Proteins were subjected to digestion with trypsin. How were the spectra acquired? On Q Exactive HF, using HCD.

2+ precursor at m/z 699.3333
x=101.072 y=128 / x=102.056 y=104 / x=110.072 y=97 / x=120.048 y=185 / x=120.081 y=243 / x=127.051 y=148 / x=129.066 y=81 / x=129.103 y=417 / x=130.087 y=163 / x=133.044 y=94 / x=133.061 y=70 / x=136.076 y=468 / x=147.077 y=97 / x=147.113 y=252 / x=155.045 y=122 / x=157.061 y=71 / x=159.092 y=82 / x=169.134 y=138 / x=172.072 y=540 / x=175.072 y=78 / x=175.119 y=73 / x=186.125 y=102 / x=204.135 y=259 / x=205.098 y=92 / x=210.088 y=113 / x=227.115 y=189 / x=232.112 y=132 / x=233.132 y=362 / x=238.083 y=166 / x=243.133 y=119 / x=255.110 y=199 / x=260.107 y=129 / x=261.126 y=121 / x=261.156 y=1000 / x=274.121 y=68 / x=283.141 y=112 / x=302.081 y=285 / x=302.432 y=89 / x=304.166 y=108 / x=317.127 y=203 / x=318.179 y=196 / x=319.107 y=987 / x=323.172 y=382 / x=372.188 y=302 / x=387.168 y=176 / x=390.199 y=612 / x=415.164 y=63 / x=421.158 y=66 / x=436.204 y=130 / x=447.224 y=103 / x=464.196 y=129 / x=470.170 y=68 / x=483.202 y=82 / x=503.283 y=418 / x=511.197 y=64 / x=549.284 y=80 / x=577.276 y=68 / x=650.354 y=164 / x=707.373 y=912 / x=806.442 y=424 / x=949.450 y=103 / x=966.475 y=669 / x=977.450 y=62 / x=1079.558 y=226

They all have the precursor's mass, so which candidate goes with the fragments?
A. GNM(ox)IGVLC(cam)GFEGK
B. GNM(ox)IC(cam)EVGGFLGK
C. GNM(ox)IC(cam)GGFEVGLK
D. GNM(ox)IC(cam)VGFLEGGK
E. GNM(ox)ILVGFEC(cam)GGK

Select D (GNM(ox)IC(cam)VGFLEGGK). Number of matched b and y ions: 6 for A, 7 for B, 6 for C, 12 for D and 7 for E.

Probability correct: 0.99
Marked peaks: 147.113 y_1, 204.135 y_2, 261.156 y_3, 390.199 y_4, 503.283 y_5, 650.354 y_6, 707.373 y_7, 806.442 y_8, 966.475 y_9, 1079.558 y_10, 172.072 b_2, 319.107 b_3, 129.103 y_1-18, 130.087 y_1-17, 186.125 y_2-18, 372.188 y_4-18, 949.450 y_9-17, 155.045 b_2-17, 255.110 b_3-64, 302.081 b_3-17, 415.164 b_4-17, 205.098 int GF, 232.112 int C(cam)V-28, 233.132 int M(ox)I-28, 243.133 int LE, 260.107 int C(cam)V, 261.126 int M(ox)I, 274.121 int IC(cam), 304.166 int VGF, 317.127 int C(cam)VG, 318.179 int GFL, 421.158 int M(ox)IC(cam), 447.224 int GFLE, 464.196 int C(cam)VGF, 102.056 immonium E, 120.081 immonium F, 133.044 immonium C(cam)